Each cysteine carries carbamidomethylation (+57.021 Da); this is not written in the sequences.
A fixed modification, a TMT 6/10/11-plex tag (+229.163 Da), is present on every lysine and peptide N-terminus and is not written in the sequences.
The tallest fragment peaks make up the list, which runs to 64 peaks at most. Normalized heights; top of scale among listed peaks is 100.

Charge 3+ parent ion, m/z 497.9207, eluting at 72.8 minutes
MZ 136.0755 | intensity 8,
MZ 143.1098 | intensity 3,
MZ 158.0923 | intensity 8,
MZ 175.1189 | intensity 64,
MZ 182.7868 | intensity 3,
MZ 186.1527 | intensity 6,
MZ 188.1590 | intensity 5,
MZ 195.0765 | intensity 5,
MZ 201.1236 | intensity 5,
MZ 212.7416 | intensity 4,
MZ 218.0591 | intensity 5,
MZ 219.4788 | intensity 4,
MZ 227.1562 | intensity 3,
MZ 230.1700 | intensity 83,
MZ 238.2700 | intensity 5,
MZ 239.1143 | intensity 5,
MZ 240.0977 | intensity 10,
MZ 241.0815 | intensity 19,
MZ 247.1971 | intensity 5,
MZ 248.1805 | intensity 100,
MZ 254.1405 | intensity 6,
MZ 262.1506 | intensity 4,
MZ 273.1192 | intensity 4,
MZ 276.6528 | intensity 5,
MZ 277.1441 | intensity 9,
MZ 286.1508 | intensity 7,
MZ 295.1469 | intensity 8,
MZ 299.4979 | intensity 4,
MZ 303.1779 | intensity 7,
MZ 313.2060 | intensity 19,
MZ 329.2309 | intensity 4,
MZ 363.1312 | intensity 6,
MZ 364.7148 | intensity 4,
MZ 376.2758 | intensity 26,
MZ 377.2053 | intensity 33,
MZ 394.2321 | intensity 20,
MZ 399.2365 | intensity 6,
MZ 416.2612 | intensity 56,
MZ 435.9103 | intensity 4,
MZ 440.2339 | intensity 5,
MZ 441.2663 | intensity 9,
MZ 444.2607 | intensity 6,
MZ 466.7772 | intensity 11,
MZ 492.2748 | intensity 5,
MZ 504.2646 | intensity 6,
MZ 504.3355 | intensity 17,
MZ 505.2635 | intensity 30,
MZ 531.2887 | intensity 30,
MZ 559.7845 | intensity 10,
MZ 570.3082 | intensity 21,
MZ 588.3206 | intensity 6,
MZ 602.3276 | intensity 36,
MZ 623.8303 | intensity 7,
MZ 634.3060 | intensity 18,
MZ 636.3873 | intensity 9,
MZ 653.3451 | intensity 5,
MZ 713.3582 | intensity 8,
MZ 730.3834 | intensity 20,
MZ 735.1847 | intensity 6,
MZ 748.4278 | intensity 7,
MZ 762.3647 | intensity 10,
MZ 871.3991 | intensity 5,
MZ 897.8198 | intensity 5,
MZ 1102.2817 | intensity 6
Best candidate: M(+15.99)QEQQADLQR (confidence 0.99)
Elemental formula: C57[13C]4H103N18[15N]O22S | Theoretical neutral mass: 1490.7350 Da | Precursor error: +3.5 ppm | Bonds covered: 9 of 9 | Protein match: Dynactin subunit 1 (DCTN1, Q14203) | Order not fixed by the main ion series: none
Identified fragments: 230.1700 cleaved tag | 175.1189 y_1 | 416.2612 y_3 | 602.3276 y_5 | 377.2053 b_1 | 505.2635 b_2 | 531.2887 y_4 | 570.3082 b_3-CH4SO | 730.3834 y_6 | 634.3060 b_3 | 762.3647 b_4 | 441.2663 b_2-CH4SO | 158.0923 y_1-NH3 | 713.3582 y_6-NH3 | 303.1779 y_2 | 286.1508 y_2-NH3 | 399.2365 y_3-NH3

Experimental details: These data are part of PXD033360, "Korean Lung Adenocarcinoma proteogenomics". In terms of species, the sample is from Homo sapiens. Sample conditions: material: lung tissue; clinical group: never-smoker lung adenocarcinoma without EGFR or ALK alteration; extract: tryptic peptides, high-pH reversed-phase fraction, global proteome; fraction: 2. Protease used: trypsin. Setup: Q Exactive, HCD.